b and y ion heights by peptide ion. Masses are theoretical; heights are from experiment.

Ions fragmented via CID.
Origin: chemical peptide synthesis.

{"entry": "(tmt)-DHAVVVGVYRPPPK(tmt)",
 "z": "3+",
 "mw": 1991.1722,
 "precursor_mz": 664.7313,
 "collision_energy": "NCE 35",
 "mz_values": [237.168, 241.632, 277.150, 285.694, 326.684, 334.221, 345.197, 376.276, 412.271, 425.753, 454.264, 473.328, 482.256, 493.803, 503.798, 543.337, 553.293, 570.381, 571.848, 585.329, 621.382, 652.362, 667.434, 670.916, 711.906, 720.450, 751.430, 755.969, 760.433, 808.959, 823.535, 824.498, 850.498, 907.520, 986.598, 1006.588, 1085.667, 1142.688, 1169.652, 1241.757, 1325.753, 1340.825, 1439.894],
 "intensity_values": [1, 4, 7, 7, 14, 13, 40, 59, 5, 6, 44, 67, 24, 7, 12, 7, 29, 56, 21, 13, 39, 60, 17, 17, 6, 38, 25, 47, 6, 9, 10, 100, 22, 13, 12, 13, 4, 11, 11, 9, 5, 6, 2],
 "label": ["y2^2", "b2^2", "b3^2", "y3^2", "b4^2", "y4^2", "b1", "y1", "y5^2", "b6^2", "b7^2", "y2", "b2", "y6^2", "b8^2", "y7^2", "b3", "y3", "y8^2", "b9^2", "y9^2", "b4", "y4", "y10^2", "b11^2", "y11^2", "b5", "y12^2", "b12^2", "b13^2", "y5", "y13^2", "b6", "b7", "y6", "b8", "y7", "y8", "b9", "y9", "b10", "y10", "y11"]}

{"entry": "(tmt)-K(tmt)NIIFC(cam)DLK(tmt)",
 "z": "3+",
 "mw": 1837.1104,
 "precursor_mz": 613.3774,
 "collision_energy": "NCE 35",
 "mz_values": [294.218, 351.239, 376.276, 382.712, 407.781, 456.247, 464.323, 489.360, 537.857, 587.428, 617.873, 626.352, 675.386, 701.471, 731.928, 764.417, 814.555, 911.486, 927.639, 1024.570, 1074.708, 1137.654, 1251.697, 1349.765],
 "intensity_values": [5, 32, 18, 1, 64, 2, 60, 54, 26, 3, 3, 2, 100, 3, 11, 29, 5, 45, 8, 11, 3, 2, 2, 2],
 "label": ["b1^2", "b2^2", "y1", "y4^2", "b3^2", "y5^2", "b4^2", "y2", "b5^2", "b1", "b6^2", "y8^2", "b7^2", "b2", "b8^2", "y4", "b3", "y5", "b4", "y6", "b5", "y7", "y8", "b7"]}

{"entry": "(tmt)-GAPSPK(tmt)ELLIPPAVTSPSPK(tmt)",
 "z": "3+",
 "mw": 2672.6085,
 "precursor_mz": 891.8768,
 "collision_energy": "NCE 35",
 "mz_values": [358.229, 473.328, 563.337, 605.356, 619.879, 657.413, 661.898, 676.421, 718.440, 732.963, 744.445, 781.490, 845.493, 865.534, 915.069, 944.561, 965.593, 1009.109, 1015.599, 1101.151, 1112.651, 1158.701, 1209.704, 1322.788, 1351.835, 1464.919],
 "intensity_values": [2, 5, 4, 43, 10, 9, 4, 48, 4, 100, 4, 4, 6, 2, 2, 2, 1, 2, 2, 1, 5, 1, 45, 2, 2, 17],
 "label": ["b2", "y2", "b7^2", "y10^2", "b8^2", "y4", "y11^2", "b9^2", "y12^2", "b10^2", "y5", "b11^2", "y6", "b13^2", "b14^2", "y7", "b15^2", "b16^2", "y8", "b18^2", "y9", "y18^2", "y10", "y11", "b9", "b10"]}

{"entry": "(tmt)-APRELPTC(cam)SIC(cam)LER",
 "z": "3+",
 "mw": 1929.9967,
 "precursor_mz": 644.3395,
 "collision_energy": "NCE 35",
 "mz_values": [277.684, 301.207, 342.206, 398.748, 417.246, 497.798, 568.265, 577.276, 621.329, 677.871, 690.360, 757.886, 777.392, 796.488, 814.429, 815.906, 878.950, 937.423, 1038.471, 1135.523, 1248.608],
 "intensity_values": [9, 13, 17, 13, 4, 4, 17, 26, 22, 30, 9, 65, 22, 9, 30, 26, 100, 13, 9, 22, 4],
 "label": ["b3^2", "b1", "b4^2", "b5^2", "y3", "b7^2", "y9^2", "y4", "b9^2", "b10^2", "y5", "b11^2", "y6", "b5", "b12^2", "y13^2", "b13^2", "y7", "y8", "y9", "y10"]}

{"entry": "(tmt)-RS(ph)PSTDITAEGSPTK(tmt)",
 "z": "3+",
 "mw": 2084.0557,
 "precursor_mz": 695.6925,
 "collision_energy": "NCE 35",
 "mz_values": [277.138, 287.692, 325.665, 331.208, 359.718, 369.181, 376.276, 386.271, 419.705, 424.240, 459.758, 477.323, 510.282, 533.760, 553.270, 566.824, 574.376, 584.284, 619.803, 624.338, 650.322, 661.408, 674.862, 684.324, 712.835, 718.430, 737.354, 756.351, 766.904, 804.877, 838.402, 847.472, 850.403, 855.401, 918.509, 953.429, 1019.557, 1066.513, 1132.641, 1247.668, 1424.662],
 "intensity_values": [2, 8, 1, 5, 3, 3, 22, 4, 3, 4, 9, 37, 2, 22, 7, 9, 100, 8, 12, 5, 10, 30, 84, 29, 16, 46, 7, 30, 22, 3, 3, 18, 4, 7, 16, 4, 11, 3, 9, 1, 1],
 "label": ["b2^2", "y3^2", "b3^2", "y4^2", "y5^2", "b4^2", "y1", "b1", "b5^2", "y6^2", "y7^2", "y2", "y8^2", "b7^2", "b2", "y9^2", "y3", "b8^2", "b9^2", "y10^2", "b3", "y4", "y11^2", "b10^2", "b11^2", "y5", "b4", "b12^2", "y13^2", "b13^2", "b5", "y6", "y14^2", "b14^2", "y7", "b6", "y8", "b7", "y9", "y10", "b11"]}

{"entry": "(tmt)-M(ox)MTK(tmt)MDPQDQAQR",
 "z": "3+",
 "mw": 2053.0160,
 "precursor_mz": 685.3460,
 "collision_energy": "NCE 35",
 "mz_values": [483.779, 502.273, 606.813, 745.359, 776.882, 842.411, 876.430, 940.459],
 "intensity_values": [2, 14, 100, 4, 18, 62, 2, 4],
 "label": ["b4^2", "y4", "b6^2", "y6", "b9^2", "y7", "b11^2", "b12^2"]}

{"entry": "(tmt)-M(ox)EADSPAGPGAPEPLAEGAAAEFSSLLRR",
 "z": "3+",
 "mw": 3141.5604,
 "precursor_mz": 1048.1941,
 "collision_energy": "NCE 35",
 "mz_values": [639.352, 692.312, 844.460, 957.508, 1021.537, 1098.574, 1182.619, 1226.135, 1229.567, 1319.167, 1484.732],
 "intensity_values": [19, 19, 19, 6, 19, 12, 19, 100, 6, 12, 6],
 "label": ["y12^2", "b4", "y16^2", "y18^2", "y20^2", "y22^2", "y24^2", "y25^2", "b11", "y27^2", "b28^2"]}

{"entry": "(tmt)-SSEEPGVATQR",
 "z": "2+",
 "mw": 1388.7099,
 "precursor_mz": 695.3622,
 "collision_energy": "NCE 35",
 "mz_values": [303.178, 317.202, 404.234, 475.262, 493.749, 533.277, 574.331, 631.352, 662.319, 728.405, 759.372, 816.394, 857.448, 915.462, 986.490, 1073.522, 1087.547, 1215.605],
 "intensity_values": [2, 8, 8, 6, 2, 33, 2, 3, 96, 100, 1, 10, 25, 23, 22, 12, 5, 11],
 "label": ["y2", "b1", "b2", "y4", "y9^2", "b3", "y5", "y6", "b4", "y7", "b5", "b6", "y8", "b7", "y9", "y10", "b9", "b10"]}

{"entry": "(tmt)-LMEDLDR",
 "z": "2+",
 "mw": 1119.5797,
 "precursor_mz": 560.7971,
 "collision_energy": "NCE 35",
 "mz_values": [175.119, 290.146, 324.153, 343.254, 403.230, 474.295, 518.257, 603.337, 647.299, 718.364, 778.340, 831.448, 946.475],
 "intensity_values": [21, 1, 3, 9, 73, 7, 13, 14, 3, 100, 12, 10, 57],
 "label": ["y1", "y2", "y5^2", "b1", "y3", "b2", "y4", "b3", "y5", "b4", "y6", "b5", "b6"]}

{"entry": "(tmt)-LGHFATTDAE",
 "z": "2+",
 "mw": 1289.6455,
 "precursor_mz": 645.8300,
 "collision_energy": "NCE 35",
 "mz_values": [219.098, 343.254, 378.224, 400.276, 428.748, 435.172, 479.271, 536.220, 537.335, 572.303, 607.257, 684.403, 754.325, 755.440, 856.488, 957.536, 1072.562],
 "intensity_values": [1, 5, 7, 1, 5, 2, 2, 7, 100, 39, 2, 10, 3, 17, 9, 2, 2],
 "label": ["y2", "b1", "b5^2", "b2", "b6^2", "y4", "b7^2", "y5", "b3", "b9^2", "y6", "b4", "y7", "b5", "b6", "b7", "b8"]}

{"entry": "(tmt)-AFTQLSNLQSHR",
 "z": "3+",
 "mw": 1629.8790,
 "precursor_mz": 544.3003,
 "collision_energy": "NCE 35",
 "mz_values": [175.119, 200.109, 301.207, 312.178, 320.680, 377.701, 399.210, 421.217, 448.276, 477.759, 527.268, 549.323, 592.313, 640.353, 677.382, 728.891, 754.395, 790.466, 841.427, 877.498, 954.512, 991.541, 1104.625],
 "intensity_values": [16, 3, 6, 12, 8, 14, 48, 30, 17, 27, 86, 12, 3, 31, 100, 30, 38, 29, 43, 10, 8, 12, 3],
 "label": ["y1", "y3^2", "b1", "y2", "y5^2", "y6^2", "y3", "y7^2", "b2", "y8^2", "y4", "b3", "y10^2", "y5", "b4", "b11^2", "y6", "b5", "y7", "b6", "y8", "b7", "b8"]}

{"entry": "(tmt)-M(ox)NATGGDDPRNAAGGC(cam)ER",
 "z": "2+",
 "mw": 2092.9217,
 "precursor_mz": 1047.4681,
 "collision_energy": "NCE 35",
 "mz_values": [544.257, 892.403, 990.453, 1007.430, 1087.506, 1202.533],
 "intensity_values": [1, 12, 2, 94, 100, 12],
 "label": ["y10^2", "b7", "y9", "b8", "y10", "y11"]}

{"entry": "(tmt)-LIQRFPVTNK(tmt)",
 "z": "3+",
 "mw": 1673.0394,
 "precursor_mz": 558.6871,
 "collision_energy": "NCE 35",
 "mz_values": [188.642, 296.187, 343.254, 345.721, 370.753, 376.276, 394.247, 444.287, 456.338, 467.782, 490.319, 492.813, 542.347, 545.832, 584.397, 591.366, 592.871, 609.861, 649.893, 666.404, 690.435, 740.498, 787.488, 887.566, 934.556, 1083.688, 1184.735, 1298.778],
 "intensity_values": [1, 2, 30, 1, 81, 46, 26, 39, 46, 20, 37, 14, 38, 12, 21, 100, 11, 28, 41, 98, 22, 12, 77, 6, 29, 4, 1, 1],
 "label": ["y1^2", "y3^2", "b1", "y4^2", "b4^2", "y1", "y5^2", "b5^2", "b2", "y6^2", "y2", "b6^2", "b7^2", "y7^2", "b3", "y3", "b8^2", "y8^2", "b9^2", "y9^2", "y4", "b4", "y5", "b5", "y6", "b7", "b8", "b9"]}

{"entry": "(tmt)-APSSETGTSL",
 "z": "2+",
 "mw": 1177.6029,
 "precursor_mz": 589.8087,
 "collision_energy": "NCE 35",
 "mz_values": [219.134, 301.207, 320.182, 377.203, 478.251, 485.292, 572.324, 701.367, 802.414, 859.436, 878.410, 960.484],
 "intensity_values": [28, 9, 6, 6, 28, 3, 100, 34, 19, 12, 12, 62],
 "label": ["y2", "b1", "y3", "y4", "y5", "b3", "b4", "b5", "b6", "b7", "y9", "b8"]}